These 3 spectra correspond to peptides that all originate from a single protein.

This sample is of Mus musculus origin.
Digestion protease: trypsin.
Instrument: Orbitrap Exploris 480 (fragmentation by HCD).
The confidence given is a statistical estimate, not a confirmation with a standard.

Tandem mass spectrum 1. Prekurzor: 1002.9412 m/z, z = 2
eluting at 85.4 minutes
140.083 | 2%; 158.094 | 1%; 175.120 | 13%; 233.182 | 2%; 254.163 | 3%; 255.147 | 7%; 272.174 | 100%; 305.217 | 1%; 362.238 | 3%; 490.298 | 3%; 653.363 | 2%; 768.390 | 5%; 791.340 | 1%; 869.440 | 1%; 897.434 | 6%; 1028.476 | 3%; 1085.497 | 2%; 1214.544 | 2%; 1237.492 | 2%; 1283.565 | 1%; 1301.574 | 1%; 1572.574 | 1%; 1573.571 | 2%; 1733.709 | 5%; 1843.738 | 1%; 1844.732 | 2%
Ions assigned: y1 = 175.120, y2 = 272.174, y7 = 791.340, y11 = 1237.492, b1 = 362.238, b2 = 490.298, b3 = 653.363, b4 = 768.390, b5 = 897.434, b6 = 1028.476, b7 = 1085.497, b8 = 1214.544, b9 = 1301.574, b13 = 1733.709, y1-NH3 = 158.094, y2-H2O = 254.163, y2-NH3 = 255.147, b9-H2O = 1283.565, a5 = 869.440, whole tag = 305.217
Top candidate: [+304.2071]-GQYDEMGESMADDPR
Confidence: 99%

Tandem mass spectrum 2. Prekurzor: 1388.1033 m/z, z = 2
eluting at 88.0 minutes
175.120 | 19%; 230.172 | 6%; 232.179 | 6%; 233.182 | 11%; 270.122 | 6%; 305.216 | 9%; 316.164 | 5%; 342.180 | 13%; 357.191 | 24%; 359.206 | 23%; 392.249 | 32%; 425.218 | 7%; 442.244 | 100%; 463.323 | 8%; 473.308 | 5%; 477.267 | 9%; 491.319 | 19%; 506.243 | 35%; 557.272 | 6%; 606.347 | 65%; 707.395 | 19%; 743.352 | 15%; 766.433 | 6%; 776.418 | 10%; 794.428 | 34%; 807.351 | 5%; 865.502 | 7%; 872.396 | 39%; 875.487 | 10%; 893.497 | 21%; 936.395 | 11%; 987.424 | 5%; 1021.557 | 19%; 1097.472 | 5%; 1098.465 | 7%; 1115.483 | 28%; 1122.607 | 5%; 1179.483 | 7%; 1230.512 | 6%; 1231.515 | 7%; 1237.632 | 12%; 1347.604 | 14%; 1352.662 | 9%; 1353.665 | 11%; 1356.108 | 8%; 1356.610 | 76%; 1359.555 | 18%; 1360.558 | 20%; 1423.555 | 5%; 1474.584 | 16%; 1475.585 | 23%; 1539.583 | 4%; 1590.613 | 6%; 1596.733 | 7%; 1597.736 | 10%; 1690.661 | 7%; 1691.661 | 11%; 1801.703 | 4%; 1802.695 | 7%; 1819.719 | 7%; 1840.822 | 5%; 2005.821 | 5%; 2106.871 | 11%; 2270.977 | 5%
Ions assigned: y1 = 175.120, y3 = 359.206, y4 = 506.243, y6 = 807.351, y7 = 936.395, y9 = 1179.483, y11 = 1423.555, b1 = 392.249, b2 = 491.319, b3 = 606.347, b4 = 707.395, b5 = 794.428, b6 = 893.497, b7 = 1021.557, b8 = 1122.607, b9 = 1237.632, b10 = 1352.662, b12 = 1596.733, y3-NH3 = 342.180, y4-CH4SO = 442.244, y5-CH4SO = 557.272, y6-CH4SO = 743.352, y7-CH4SO = 872.396, y8-CH4SO = 987.424, y9-CH4SO = 1115.483, y10-CH4SO = 1230.512, y11-CH4SO = 1359.555, y12-CH4SO = 1474.584, y14-CH4SO = 1690.661, b2-H2O = 473.308, b5-H2O = 776.418, b6-H2O = 875.487, a2 = 463.323, a5 = 766.433, a6 = 865.502, p-CH4SO^2 = 1356.108, whole tag = 305.216, y10-CH4SO isotope = 1231.515, b10 isotope = 1353.665, y11-CH4SO isotope = 1360.558, y12-CH4SO isotope = 1475.585, b12 isotope = 1597.736, y14-CH4SO isotope = 1691.661
Top candidate: [+304.2071]-SVDTSVQTDDEDQDEWDM[+15.9949]PSR
Confidence: 99%

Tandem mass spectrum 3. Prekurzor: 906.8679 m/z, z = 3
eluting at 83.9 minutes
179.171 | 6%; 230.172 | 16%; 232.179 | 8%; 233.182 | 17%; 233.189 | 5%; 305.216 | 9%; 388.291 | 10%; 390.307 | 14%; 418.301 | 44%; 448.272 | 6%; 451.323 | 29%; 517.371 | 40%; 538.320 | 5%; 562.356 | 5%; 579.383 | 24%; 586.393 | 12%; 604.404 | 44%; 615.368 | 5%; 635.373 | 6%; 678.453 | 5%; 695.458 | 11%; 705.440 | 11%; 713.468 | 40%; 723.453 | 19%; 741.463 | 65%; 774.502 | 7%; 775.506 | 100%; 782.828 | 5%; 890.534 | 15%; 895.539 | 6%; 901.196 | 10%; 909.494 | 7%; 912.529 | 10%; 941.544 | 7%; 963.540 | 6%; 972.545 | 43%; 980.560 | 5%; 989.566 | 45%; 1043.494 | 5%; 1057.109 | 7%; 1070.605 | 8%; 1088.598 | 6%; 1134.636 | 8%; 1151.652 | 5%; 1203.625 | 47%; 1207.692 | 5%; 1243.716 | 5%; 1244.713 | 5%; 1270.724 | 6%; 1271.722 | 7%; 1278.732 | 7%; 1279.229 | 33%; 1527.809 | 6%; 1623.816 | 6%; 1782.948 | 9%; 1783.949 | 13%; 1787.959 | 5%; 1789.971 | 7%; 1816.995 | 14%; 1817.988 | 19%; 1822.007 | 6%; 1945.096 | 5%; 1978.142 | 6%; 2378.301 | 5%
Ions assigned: y1 = 451.323, y2 = 579.383, y3 = 678.453, y4 = 775.506, y5 = 890.534, y7^2 = 705.440, y11^2 = 912.529, y13 = 1978.142, y13^2 = 989.566, b1 = 418.301, b2 = 517.371, b3 = 604.404, b4 = 741.463, b6 = 895.539, b6^2 = 448.272, b13^2 = 972.545, b15^2 = 1070.605, b16^2 = 1134.636, y2-NH3 = 562.356, y13-H2O^2 = 980.560, b3-H2O = 586.393, b4-H2O = 723.453, b8-H2O^2 = 538.320, b13-H2O^2 = 963.540, a1 = 390.307, a4 = 713.468, p-NH3^3 = 901.196, internal SK[+304.2071]D = 635.373, whole tag = 305.216
Top candidate: [+304.2071]-IVSHPGPTSESK[+304.2071]DPVQK[+304.2071]
Confidence: 99%

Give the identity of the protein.
Protein piccolo (Pclo, Q9QYX7).